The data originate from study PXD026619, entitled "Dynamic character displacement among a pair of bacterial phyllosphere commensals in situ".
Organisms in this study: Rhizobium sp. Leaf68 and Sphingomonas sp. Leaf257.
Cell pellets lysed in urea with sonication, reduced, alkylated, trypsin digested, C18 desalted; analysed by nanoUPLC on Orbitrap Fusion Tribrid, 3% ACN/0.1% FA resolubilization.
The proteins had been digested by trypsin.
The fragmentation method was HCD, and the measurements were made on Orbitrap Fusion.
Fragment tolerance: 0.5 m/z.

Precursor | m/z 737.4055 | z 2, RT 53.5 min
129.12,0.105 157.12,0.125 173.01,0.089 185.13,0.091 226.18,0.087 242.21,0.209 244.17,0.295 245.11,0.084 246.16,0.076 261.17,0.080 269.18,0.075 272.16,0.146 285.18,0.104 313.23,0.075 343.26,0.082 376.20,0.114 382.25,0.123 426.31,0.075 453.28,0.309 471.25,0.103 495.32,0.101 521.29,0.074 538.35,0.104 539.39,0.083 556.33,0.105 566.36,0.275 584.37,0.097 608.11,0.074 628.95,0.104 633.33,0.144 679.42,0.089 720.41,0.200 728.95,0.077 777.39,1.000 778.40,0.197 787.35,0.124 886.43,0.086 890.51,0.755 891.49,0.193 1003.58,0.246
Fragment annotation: {"157.12": "a2 or y1-H2O", "185.13": "b2", "242.21": "b3", "272.16": "y2-NH3", "285.18": "a4", "313.23": "b4", "376.20": "y3", "453.28": "b6-H2O", "471.25": "b6", "556.33": "a7", "566.36": "b7-H2O", "584.37": "b7", "608.11": "y13-H2O++", "633.33": "y6", "679.42": "b8-H2O", "720.41": "y7", "777.39": "y8", "778.40": "y8 isotope", "890.51": "y9", "891.49": "y9 isotope", "1003.58": "y10"}
Interpretation: ALGAGTIIGSGTVSNR
Conf.: 99%
Chemical formula: C61H108N20O22
Cleavages seen: 9 of 15
Precursor neutral mass: 1472.796 Da
Residues whose order the peaks leave open: A1-L2, G5-T6, G11-V13, S14-R16